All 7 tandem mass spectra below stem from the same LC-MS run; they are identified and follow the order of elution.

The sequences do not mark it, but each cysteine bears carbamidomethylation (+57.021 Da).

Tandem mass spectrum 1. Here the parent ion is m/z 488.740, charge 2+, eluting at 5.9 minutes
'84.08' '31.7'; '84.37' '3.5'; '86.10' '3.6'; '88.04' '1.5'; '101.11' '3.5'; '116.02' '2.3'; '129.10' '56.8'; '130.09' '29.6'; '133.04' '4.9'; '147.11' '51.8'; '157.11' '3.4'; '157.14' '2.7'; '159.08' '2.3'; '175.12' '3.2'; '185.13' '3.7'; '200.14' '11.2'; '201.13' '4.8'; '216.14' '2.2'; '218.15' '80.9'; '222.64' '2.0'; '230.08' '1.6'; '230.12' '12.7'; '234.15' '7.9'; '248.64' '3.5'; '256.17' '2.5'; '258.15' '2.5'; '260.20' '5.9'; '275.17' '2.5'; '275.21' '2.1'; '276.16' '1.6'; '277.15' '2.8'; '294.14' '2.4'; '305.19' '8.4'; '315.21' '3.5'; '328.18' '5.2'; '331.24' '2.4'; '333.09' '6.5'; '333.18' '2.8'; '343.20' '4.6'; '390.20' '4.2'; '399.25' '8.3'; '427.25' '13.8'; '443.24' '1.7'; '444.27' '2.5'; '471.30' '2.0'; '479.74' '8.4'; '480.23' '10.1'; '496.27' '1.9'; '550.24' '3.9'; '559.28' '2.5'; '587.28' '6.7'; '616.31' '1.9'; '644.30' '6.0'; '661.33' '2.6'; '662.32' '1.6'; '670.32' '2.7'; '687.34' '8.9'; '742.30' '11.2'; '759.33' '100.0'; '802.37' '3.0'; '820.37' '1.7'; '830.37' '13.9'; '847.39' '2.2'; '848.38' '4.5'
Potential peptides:
* RGNVCGDAK (high, 99%)
Explained intensity: 80%; Bond coverage: 7 of 8; Taxon: Saccharomyces cerevisiae; Observed mass: 975.465 Da
Fragment matches:
'84.08' '31.7' immonium K-NH3; '84.37' '3.5' unassigned; '86.10' '3.6' unassigned; '88.04' '1.5' immonium D; '101.11' '3.5' immonium K; '116.02' '2.3' unassigned; '129.10' '56.8' y1-H2O; '130.09' '29.6' y1-NH3; '133.04' '4.9' immonium C(cam); '147.11' '51.8' y1; '157.11' '3.4' unassigned; '157.14' '2.7' unassigned; '159.08' '2.3' unassigned; '175.12' '3.2' unassigned; '185.13' '3.7' unassigned; '200.14' '11.2' y2-H2O; '201.13' '4.8' y2-NH3; '216.14' '2.2' unassigned; '218.15' '80.9' y2; '222.64' '2.0' unassigned; '230.08' '1.6' unassigned; '230.12' '12.7' unassigned; '234.15' '7.9' unassigned; '248.64' '3.5' unassigned; '256.17' '2.5' unassigned; '258.15' '2.5' unassigned; '260.20' '5.9' unassigned; '275.17' '2.5' unassigned; '275.21' '2.1' unassigned; '276.16' '1.6' unassigned; '277.15' '2.8' unassigned; '294.14' '2.4' b5(2+); '305.19' '8.4' unassigned; '315.21' '3.5' unassigned; '328.18' '5.2' b3; '331.24' '2.4' unassigned; '333.09' '6.5' int CGD; '333.18' '2.8' y3; '343.20' '4.6' unassigned; '390.20' '4.2' y4; '399.25' '8.3' a4; '427.25' '13.8' b4; '443.24' '1.7' unassigned; '444.27' '2.5' unassigned; '471.30' '2.0' unassigned; '479.74' '8.4' parent-H2O(2+); '480.23' '10.1' parent-NH3(2+); '496.27' '1.9' unassigned; '550.24' '3.9' y5; '559.28' '2.5' a5; '587.28' '6.7' b5; '616.31' '1.9' a6; '644.30' '6.0' b6; '661.33' '2.6' unassigned; '662.32' '1.6' unassigned; '670.32' '2.7' unassigned; '687.34' '8.9' unassigned; '742.30' '11.2' b7-NH3; '759.33' '100.0' b7; '802.37' '3.0' a8; '820.37' '1.7' y8; '830.37' '13.9' b8; '847.39' '2.2' unassigned; '848.38' '4.5' unassigned

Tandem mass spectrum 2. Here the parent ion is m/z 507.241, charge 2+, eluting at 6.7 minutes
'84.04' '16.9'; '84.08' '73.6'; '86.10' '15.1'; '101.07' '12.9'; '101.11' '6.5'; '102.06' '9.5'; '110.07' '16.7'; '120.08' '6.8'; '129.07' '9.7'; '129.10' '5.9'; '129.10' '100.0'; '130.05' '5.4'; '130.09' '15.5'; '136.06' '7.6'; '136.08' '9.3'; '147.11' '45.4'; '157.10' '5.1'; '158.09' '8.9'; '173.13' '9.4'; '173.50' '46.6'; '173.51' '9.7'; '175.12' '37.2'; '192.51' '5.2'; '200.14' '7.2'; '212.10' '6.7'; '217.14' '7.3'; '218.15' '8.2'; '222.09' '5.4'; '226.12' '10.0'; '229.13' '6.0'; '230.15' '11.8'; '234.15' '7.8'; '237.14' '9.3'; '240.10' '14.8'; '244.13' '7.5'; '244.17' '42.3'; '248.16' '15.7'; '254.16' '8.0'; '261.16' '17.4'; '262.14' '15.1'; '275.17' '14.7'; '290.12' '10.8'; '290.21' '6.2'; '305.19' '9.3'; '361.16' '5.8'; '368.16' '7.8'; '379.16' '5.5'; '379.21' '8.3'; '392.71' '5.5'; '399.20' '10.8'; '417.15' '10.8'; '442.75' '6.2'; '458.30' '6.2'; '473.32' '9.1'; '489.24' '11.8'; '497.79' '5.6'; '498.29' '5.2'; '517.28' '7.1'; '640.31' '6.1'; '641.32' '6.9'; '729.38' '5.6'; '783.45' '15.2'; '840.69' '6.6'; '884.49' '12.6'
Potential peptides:
* (-17.03)-QQQEQQNK (high, 98%)
Explained intensity: 39%; Bond coverage: 5 of 7; Taxon: Saccharomyces cerevisiae; Observed mass: 1012.467 Da
Fragment matches:
'84.04' '16.9' a1; '84.08' '73.6' immonium K-NH3; '86.10' '15.1' unassigned; '101.07' '12.9' immonium Q; '101.11' '6.5' immonium K; '102.06' '9.5' immonium E; '110.07' '16.7' unassigned; '120.08' '6.8' unassigned; '129.07' '9.7' unassigned; '129.10' '5.9' unassigned; '129.10' '100.0' y1-H2O; '130.05' '5.4' unassigned; '130.09' '15.5' y1-NH3; '136.06' '7.6' unassigned; '136.08' '9.3' unassigned; '147.11' '45.4' y1; '157.10' '5.1' unassigned; '158.09' '8.9' unassigned; '173.13' '9.4' unassigned; '173.50' '46.6' unassigned; '173.51' '9.7' unassigned; '175.12' '37.2' unassigned; '192.51' '5.2' unassigned; '200.14' '7.2' unassigned; '212.10' '6.7' a2; '217.14' '7.3' unassigned; '218.15' '8.2' unassigned; '222.09' '5.4' b2-H2O; '226.12' '10.0' unassigned; '229.13' '6.0' unassigned; '230.15' '11.8' unassigned; '234.15' '7.8' unassigned; '237.14' '9.3' unassigned; '240.10' '14.8' b2; '244.13' '7.5' y2-NH3; '244.17' '42.3' unassigned; '248.16' '15.7' unassigned; '254.16' '8.0' unassigned; '261.16' '17.4' y2; '262.14' '15.1' unassigned; '275.17' '14.7' unassigned; '290.12' '10.8' unassigned; '290.21' '6.2' unassigned; '305.19' '9.3' unassigned; '361.16' '5.8' unassigned; '368.16' '7.8' b3; '379.16' '5.5' unassigned; '379.21' '8.3' unassigned; '392.71' '5.5' unassigned; '399.20' '10.8' unassigned; '417.15' '10.8' unassigned; '442.75' '6.2' unassigned; '458.30' '6.2' unassigned; '473.32' '9.1' unassigned; '489.24' '11.8' unassigned; '497.79' '5.6' unassigned; '498.29' '5.2' unassigned; '517.28' '7.1' y4; '640.31' '6.1' unassigned; '641.32' '6.9' unassigned; '729.38' '5.6' unassigned; '783.45' '15.2' unassigned; '840.69' '6.6' unassigned; '884.49' '12.6' unassigned

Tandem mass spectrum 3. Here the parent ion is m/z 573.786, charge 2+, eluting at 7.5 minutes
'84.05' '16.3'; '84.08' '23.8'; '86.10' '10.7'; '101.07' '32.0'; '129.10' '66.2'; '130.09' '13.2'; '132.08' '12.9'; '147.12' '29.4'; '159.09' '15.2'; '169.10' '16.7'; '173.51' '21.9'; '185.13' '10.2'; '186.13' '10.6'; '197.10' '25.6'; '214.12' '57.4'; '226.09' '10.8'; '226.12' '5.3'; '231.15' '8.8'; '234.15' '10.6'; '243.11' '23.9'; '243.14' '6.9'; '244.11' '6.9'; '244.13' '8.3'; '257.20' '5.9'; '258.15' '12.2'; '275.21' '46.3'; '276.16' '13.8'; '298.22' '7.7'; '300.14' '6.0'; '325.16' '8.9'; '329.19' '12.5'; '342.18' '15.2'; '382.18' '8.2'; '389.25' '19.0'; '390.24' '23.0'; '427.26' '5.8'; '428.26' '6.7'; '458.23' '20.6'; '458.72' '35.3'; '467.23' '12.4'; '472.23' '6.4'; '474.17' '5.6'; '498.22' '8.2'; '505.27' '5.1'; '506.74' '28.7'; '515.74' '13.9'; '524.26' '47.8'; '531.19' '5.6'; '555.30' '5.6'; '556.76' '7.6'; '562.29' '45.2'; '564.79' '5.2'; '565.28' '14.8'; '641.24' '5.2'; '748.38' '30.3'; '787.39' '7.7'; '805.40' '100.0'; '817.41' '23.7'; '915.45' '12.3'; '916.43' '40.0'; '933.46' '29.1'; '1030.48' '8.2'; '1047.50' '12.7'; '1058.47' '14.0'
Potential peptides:
* VNQGWGDDKK (high, 99%)
Explained intensity: 75%; Bond coverage: 9 of 9; Taxon: Saccharomyces cerevisiae; Observed mass: 1145.557 Da
Fragment matches:
'84.05' '16.3' immonium Q-NH3; '84.08' '23.8' immonium K-NH3; '86.10' '10.7' unassigned; '101.07' '32.0' immonium Q; '129.10' '66.2' y1-H2O; '130.09' '13.2' y1-NH3; '132.08' '12.9' unassigned; '147.12' '29.4' y1; '159.09' '15.2' immonium W; '169.10' '16.7' unassigned; '173.51' '21.9' unassigned; '185.13' '10.2' unassigned; '186.13' '10.6' a2; '197.10' '25.6' b2-NH3; '214.12' '57.4' b2; '226.09' '10.8' unassigned; '226.12' '5.3' unassigned; '231.15' '8.8' unassigned; '234.15' '10.6' unassigned; '243.11' '23.9' int NQ; '243.14' '6.9' unassigned; '244.11' '6.9' int GW; '244.13' '8.3' int DK; '257.20' '5.9' y2-H2O; '258.15' '12.2' unassigned; '275.21' '46.3' y2; '276.16' '13.8' unassigned; '298.22' '7.7' unassigned; '300.14' '6.0' int NQG; '325.16' '8.9' b3-NH3; '329.19' '12.5' unassigned; '342.18' '15.2' b3; '382.18' '8.2' b4-NH3; '389.25' '19.0' unassigned; '390.24' '23.0' y3; '427.26' '5.8' unassigned; '428.26' '6.7' unassigned; '458.23' '20.6' y8-H2O(2+); '458.72' '35.3' y8-NH3(2+); '467.23' '12.4' y8(2+); '472.23' '6.4' unassigned; '474.17' '5.6' int WGDD; '498.22' '8.2' unassigned; '505.27' '5.1' y4; '506.74' '28.7' unassigned; '515.74' '13.9' y9-NH3(2+); '524.26' '47.8' y9(2+); '531.19' '5.6' unassigned; '555.30' '5.6' unassigned; '556.76' '7.6' unassigned; '562.29' '45.2' y5; '564.79' '5.2' parent-H2O(2+); '565.28' '14.8' parent-NH3(2+); '641.24' '5.2' unassigned; '748.38' '30.3' y6; '787.39' '7.7' y7-H2O; '805.40' '100.0' y7; '817.41' '23.7' unassigned; '915.45' '12.3' y8-H2O; '916.43' '40.0' y8-NH3; '933.46' '29.1' y8; '1030.48' '8.2' y9-NH3; '1047.50' '12.7' y9; '1058.47' '14.0' unassigned

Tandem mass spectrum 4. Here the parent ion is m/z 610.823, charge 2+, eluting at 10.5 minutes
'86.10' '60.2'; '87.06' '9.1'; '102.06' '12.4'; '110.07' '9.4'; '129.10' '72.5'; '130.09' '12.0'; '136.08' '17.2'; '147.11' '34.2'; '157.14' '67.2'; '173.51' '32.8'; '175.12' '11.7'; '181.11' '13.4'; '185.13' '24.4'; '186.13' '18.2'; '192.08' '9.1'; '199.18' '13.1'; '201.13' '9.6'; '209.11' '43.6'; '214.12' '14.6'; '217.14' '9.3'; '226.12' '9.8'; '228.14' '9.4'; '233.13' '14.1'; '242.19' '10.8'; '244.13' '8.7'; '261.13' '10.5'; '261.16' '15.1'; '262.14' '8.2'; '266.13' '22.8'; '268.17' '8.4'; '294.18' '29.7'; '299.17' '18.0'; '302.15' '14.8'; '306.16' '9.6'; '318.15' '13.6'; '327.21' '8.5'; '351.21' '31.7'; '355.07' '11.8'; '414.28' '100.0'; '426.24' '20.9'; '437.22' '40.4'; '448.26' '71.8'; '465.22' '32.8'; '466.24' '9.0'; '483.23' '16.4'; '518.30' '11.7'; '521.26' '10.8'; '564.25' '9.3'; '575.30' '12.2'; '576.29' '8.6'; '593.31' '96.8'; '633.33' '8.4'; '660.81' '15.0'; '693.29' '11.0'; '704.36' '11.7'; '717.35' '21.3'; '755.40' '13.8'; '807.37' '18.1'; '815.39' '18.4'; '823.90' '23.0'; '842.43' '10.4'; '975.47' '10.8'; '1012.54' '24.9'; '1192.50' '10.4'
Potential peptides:
* AHGLSPEDPGLK (high, 99%)
Explained intensity: 35%; Bond coverage: 7 of 11; Taxon: Saccharomyces cerevisiae; Observed mass: 1219.631 Da
Fragment matches:
'86.10' '60.2' immonium L/I; '87.06' '9.1' unassigned; '102.06' '12.4' immonium E; '110.07' '9.4' immonium H; '129.10' '72.5' y1-H2O; '130.09' '12.0' y1-NH3; '136.08' '17.2' unassigned; '147.11' '34.2' y1; '157.14' '67.2' unassigned; '173.51' '32.8' unassigned; '175.12' '11.7' unassigned; '181.11' '13.4' a2; '185.13' '24.4' unassigned; '186.13' '18.2' unassigned; '192.08' '9.1' unassigned; '199.18' '13.1' unassigned; '201.13' '9.6' unassigned; '209.11' '43.6' b2; '214.12' '14.6' unassigned; '217.14' '9.3' unassigned; '226.12' '9.8' unassigned; '228.14' '9.4' unassigned; '233.13' '14.1' unassigned; '242.19' '10.8' y2-H2O; '244.13' '8.7' unassigned; '261.13' '10.5' unassigned; '261.16' '15.1' unassigned; '262.14' '8.2' unassigned; '266.13' '22.8' b3; '268.17' '8.4' int PGL; '294.18' '29.7' unassigned; '299.17' '18.0' unassigned; '302.15' '14.8' unassigned; '306.16' '9.6' unassigned; '318.15' '13.6' unassigned; '327.21' '8.5' unassigned; '351.21' '31.7' unassigned; '355.07' '11.8' unassigned; '414.28' '100.0' y4; '426.24' '20.9' unassigned; '437.22' '40.4' unassigned; '448.26' '71.8' unassigned; '465.22' '32.8' unassigned; '466.24' '9.0' b5; '483.23' '16.4' unassigned; '518.30' '11.7' unassigned; '521.26' '10.8' unassigned; '564.25' '9.3' unassigned; '575.30' '12.2' y11(2+); '576.29' '8.6' unassigned; '593.31' '96.8' unassigned; '633.33' '8.4' unassigned; '660.81' '15.0' unassigned; '693.29' '11.0' unassigned; '704.36' '11.7' unassigned; '717.35' '21.3' unassigned; '755.40' '13.8' y7; '807.37' '18.1' b8; '815.39' '18.4' unassigned; '823.90' '23.0' unassigned; '842.43' '10.4' y8; '975.47' '10.8' unassigned; '1012.54' '24.9' y10; '1192.50' '10.4' unassigned

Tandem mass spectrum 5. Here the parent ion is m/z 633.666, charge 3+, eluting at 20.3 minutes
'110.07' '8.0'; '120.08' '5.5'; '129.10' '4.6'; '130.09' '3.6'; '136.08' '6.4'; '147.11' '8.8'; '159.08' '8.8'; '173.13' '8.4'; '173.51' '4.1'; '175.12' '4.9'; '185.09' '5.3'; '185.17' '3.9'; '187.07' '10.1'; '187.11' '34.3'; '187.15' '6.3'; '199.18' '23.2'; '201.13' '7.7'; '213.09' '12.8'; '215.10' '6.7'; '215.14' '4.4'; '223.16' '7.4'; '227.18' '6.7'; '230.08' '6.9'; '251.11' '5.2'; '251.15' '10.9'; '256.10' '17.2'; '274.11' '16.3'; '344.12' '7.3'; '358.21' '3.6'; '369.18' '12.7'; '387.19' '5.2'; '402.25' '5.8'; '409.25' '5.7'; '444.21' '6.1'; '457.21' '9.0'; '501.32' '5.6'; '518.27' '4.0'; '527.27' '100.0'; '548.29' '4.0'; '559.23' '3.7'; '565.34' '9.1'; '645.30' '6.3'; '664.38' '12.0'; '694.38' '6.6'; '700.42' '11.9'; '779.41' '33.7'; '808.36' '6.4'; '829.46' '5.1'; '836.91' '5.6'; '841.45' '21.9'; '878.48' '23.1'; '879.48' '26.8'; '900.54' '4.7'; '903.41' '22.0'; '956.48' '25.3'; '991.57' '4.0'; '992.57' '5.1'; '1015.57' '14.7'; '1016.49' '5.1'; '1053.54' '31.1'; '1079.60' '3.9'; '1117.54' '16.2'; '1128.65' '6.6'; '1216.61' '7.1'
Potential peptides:
* IINDNLVTIGSSLDHCK (high, 99%)
Explained intensity: 16%; Bond coverage: 8 of 16; Taxon: Saccharomyces cerevisiae; Observed mass: 1897.976 Da
Fragment matches:
'110.07' '8.0' immonium H; '120.08' '5.5' unassigned; '129.10' '4.6' y1-H2O; '130.09' '3.6' y1-NH3; '136.08' '6.4' unassigned; '147.11' '8.8' y1; '159.08' '8.8' unassigned; '173.13' '8.4' unassigned; '173.51' '4.1' unassigned; '175.12' '4.9' unassigned; '185.09' '5.3' unassigned; '185.17' '3.9' unassigned; '187.07' '10.1' unassigned; '187.11' '34.3' unassigned; '187.15' '6.3' unassigned; '199.18' '23.2' a2; '201.13' '7.7' unassigned; '213.09' '12.8' unassigned; '215.10' '6.7' unassigned; '215.14' '4.4' unassigned; '223.16' '7.4' unassigned; '227.18' '6.7' b2; '230.08' '6.9' unassigned; '251.11' '5.2' unassigned; '251.15' '10.9' unassigned; '256.10' '17.2' unassigned; '274.11' '16.3' unassigned; '344.12' '7.3' unassigned; '358.21' '3.6' unassigned; '369.18' '12.7' unassigned; '387.19' '5.2' unassigned; '402.25' '5.8' unassigned; '409.25' '5.7' unassigned; '444.21' '6.1' y3; '457.21' '9.0' unassigned; '501.32' '5.6' unassigned; '518.27' '4.0' unassigned; '527.27' '100.0' unassigned; '548.29' '4.0' unassigned; '559.23' '3.7' y4; '565.34' '9.1' unassigned; '645.30' '6.3' unassigned; '664.38' '12.0' unassigned; '694.38' '6.6' unassigned; '700.42' '11.9' unassigned; '779.41' '33.7' unassigned; '808.36' '6.4' unassigned; '829.46' '5.1' unassigned; '836.91' '5.6' y15(2+); '841.45' '21.9' unassigned; '878.48' '23.1' unassigned; '879.48' '26.8' unassigned; '900.54' '4.7' unassigned; '903.41' '22.0' y8; '956.48' '25.3' unassigned; '991.57' '4.0' unassigned; '992.57' '5.1' unassigned; '1015.57' '14.7' unassigned; '1016.49' '5.1' y9; '1053.54' '31.1' unassigned; '1079.60' '3.9' unassigned; '1117.54' '16.2' y10; '1128.65' '6.6' unassigned; '1216.61' '7.1' y11
Looks chimeric with: DVPDFEGVYVK, 2+, precursor 634.32. Ions: 215.10 (b2) | 409.25 (y3) | 565.34 (y5) | 694.38 (y6) | 841.45 (y7) | 956.48 (y8) | 1053.54 (y9)

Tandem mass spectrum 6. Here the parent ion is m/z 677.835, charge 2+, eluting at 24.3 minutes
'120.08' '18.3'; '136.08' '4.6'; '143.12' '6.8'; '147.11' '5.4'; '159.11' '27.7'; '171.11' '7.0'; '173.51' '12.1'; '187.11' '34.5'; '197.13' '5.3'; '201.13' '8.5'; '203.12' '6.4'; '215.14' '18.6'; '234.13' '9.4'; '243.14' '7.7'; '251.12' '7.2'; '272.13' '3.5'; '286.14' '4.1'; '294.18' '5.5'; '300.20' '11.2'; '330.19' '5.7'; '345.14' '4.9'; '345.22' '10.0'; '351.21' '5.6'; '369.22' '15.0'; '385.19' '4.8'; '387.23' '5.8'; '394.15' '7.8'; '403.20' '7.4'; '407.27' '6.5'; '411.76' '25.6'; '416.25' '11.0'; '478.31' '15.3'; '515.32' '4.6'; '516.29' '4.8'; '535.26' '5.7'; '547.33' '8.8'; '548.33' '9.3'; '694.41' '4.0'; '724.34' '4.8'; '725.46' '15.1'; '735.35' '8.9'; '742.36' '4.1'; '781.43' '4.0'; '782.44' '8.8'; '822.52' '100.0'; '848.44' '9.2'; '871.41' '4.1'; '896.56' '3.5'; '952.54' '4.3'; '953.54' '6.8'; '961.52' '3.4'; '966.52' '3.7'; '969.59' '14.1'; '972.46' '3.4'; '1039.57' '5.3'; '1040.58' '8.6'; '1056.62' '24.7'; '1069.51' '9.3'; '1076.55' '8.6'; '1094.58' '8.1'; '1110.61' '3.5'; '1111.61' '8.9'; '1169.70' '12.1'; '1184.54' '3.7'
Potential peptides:
* FMDLLSNEMVR (fairly high, 90%)
Explained intensity: 10%; Bond coverage: 4 of 10; Taxon: Saccharomyces cerevisiae; Observed mass: 1353.655 Da
Fragment matches:
'120.08' '18.3' immonium F; '136.08' '4.6' unassigned; '143.12' '6.8' unassigned; '147.11' '5.4' unassigned; '159.11' '27.7' unassigned; '171.11' '7.0' unassigned; '173.51' '12.1' unassigned; '187.11' '34.5' unassigned; '197.13' '5.3' unassigned; '201.13' '8.5' unassigned; '203.12' '6.4' unassigned; '215.14' '18.6' unassigned; '234.13' '9.4' unassigned; '243.14' '7.7' unassigned; '251.12' '7.2' a2; '272.13' '3.5' unassigned; '286.14' '4.1' unassigned; '294.18' '5.5' unassigned; '300.20' '11.2' unassigned; '330.19' '5.7' unassigned; '345.14' '4.9' unassigned; '345.22' '10.0' unassigned; '351.21' '5.6' unassigned; '369.22' '15.0' unassigned; '385.19' '4.8' unassigned; '387.23' '5.8' unassigned; '394.15' '7.8' b3; '403.20' '7.4' unassigned; '407.27' '6.5' unassigned; '411.76' '25.6' unassigned; '416.25' '11.0' unassigned; '478.31' '15.3' unassigned; '515.32' '4.6' unassigned; '516.29' '4.8' unassigned; '535.26' '5.7' unassigned; '547.33' '8.8' unassigned; '548.33' '9.3' unassigned; '694.41' '4.0' unassigned; '724.34' '4.8' unassigned; '725.46' '15.1' unassigned; '735.35' '8.9' y6; '742.36' '4.1' unassigned; '781.43' '4.0' unassigned; '782.44' '8.8' unassigned; '822.52' '100.0' unassigned; '848.44' '9.2' y7; '871.41' '4.1' unassigned; '896.56' '3.5' unassigned; '952.54' '4.3' unassigned; '953.54' '6.8' unassigned; '961.52' '3.4' y8; '966.52' '3.7' unassigned; '969.59' '14.1' unassigned; '972.46' '3.4' unassigned; '1039.57' '5.3' unassigned; '1040.58' '8.6' unassigned; '1056.62' '24.7' unassigned; '1069.51' '9.3' unassigned; '1076.55' '8.6' y9; '1094.58' '8.1' unassigned; '1110.61' '3.5' unassigned; '1111.61' '8.9' unassigned; '1169.70' '12.1' unassigned; '1184.54' '3.7' unassigned

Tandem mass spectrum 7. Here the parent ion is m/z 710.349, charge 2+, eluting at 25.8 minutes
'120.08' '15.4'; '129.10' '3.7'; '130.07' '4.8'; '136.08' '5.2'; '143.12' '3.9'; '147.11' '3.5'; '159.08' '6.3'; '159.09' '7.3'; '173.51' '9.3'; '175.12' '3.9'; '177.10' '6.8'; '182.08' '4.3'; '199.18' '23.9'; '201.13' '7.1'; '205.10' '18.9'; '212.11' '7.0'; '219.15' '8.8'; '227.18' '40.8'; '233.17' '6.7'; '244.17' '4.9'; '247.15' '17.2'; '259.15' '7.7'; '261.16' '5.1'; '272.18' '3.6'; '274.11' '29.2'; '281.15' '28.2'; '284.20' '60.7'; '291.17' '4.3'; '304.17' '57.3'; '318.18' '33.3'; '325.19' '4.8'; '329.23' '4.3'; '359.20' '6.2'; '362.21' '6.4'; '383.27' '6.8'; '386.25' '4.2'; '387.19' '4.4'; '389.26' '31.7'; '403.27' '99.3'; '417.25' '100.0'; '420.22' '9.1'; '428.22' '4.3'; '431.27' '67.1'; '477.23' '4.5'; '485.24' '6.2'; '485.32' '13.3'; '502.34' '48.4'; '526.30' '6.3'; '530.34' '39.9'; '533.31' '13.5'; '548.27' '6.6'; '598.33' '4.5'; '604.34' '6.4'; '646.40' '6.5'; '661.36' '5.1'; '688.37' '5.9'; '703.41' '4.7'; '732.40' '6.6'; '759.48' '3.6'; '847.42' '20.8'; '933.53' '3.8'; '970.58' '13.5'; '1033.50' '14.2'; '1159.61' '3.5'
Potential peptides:
* TGDLWDALADASGK (fairly high, 90%)
Explained intensity: 13%; Bond coverage: 11 of 13; Taxon: Saccharomyces cerevisiae; Observed mass: 1418.683 Da
Fragment matches:
'120.08' '15.4' unassigned; '129.10' '3.7' y1-H2O; '130.07' '4.8' unassigned; '136.08' '5.2' unassigned; '143.12' '3.9' unassigned; '147.11' '3.5' y1; '159.08' '6.3' b2; '159.09' '7.3' immonium W; '173.51' '9.3' unassigned; '175.12' '3.9' unassigned; '177.10' '6.8' unassigned; '182.08' '4.3' unassigned; '199.18' '23.9' unassigned; '201.13' '7.1' unassigned; '205.10' '18.9' unassigned; '212.11' '7.0' unassigned; '219.15' '8.8' unassigned; '227.18' '40.8' unassigned; '233.17' '6.7' unassigned; '244.17' '4.9' unassigned; '247.15' '17.2' unassigned; '259.15' '7.7' unassigned; '261.16' '5.1' unassigned; '272.18' '3.6' unassigned; '274.11' '29.2' b3; '281.15' '28.2' unassigned; '284.20' '60.7' unassigned; '291.17' '4.3' y3; '304.17' '57.3' unassigned; '318.18' '33.3' unassigned; '325.19' '4.8' unassigned; '329.23' '4.3' unassigned; '359.20' '6.2' a4; '362.21' '6.4' y4; '383.27' '6.8' unassigned; '386.25' '4.2' unassigned; '387.19' '4.4' b4; '389.26' '31.7' unassigned; '403.27' '99.3' unassigned; '417.25' '100.0' unassigned; '420.22' '9.1' unassigned; '428.22' '4.3' unassigned; '431.27' '67.1' unassigned; '477.23' '4.5' y5; '485.24' '6.2' unassigned; '485.32' '13.3' unassigned; '502.34' '48.4' unassigned; '526.30' '6.3' unassigned; '530.34' '39.9' unassigned; '533.31' '13.5' unassigned; '548.27' '6.6' y6; '598.33' '4.5' unassigned; '604.34' '6.4' unassigned; '646.40' '6.5' unassigned; '661.36' '5.1' y7; '688.37' '5.9' unassigned; '703.41' '4.7' unassigned; '732.40' '6.6' y8; '759.48' '3.6' unassigned; '847.42' '20.8' y9; '933.53' '3.8' unassigned; '970.58' '13.5' unassigned; '1033.50' '14.2' y10; '1159.61' '3.5' unassigned

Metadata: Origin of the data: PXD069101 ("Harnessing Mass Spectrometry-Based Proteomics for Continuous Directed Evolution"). This sample is of Saccharomyces cerevisiae origin. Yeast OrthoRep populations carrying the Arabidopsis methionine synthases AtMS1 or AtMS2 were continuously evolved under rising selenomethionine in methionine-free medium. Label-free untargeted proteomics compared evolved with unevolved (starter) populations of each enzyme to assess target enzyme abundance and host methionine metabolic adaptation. The sample: method: nano C18 LC, Orbitrap Fusion DDA, label-free. Digestion protease: trypsin. Fragmentation: HCD.